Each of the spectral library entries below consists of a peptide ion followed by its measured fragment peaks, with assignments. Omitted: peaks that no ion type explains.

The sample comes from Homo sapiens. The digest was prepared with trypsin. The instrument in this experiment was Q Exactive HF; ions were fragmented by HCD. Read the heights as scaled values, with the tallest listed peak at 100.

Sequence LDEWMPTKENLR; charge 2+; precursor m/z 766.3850
[159.092, 19] = imm W
[175.119, 46] = y1
[229.119, 19] = b2
[288.203, 9] = y2
[358.162, 25] = b3
[429.247, 12] = y7(2+)
[516.247, 10] = a4
[544.241, 11] = b4
[857.486, 100] = y7
[988.529, 24] = y8
Reliability: 0.99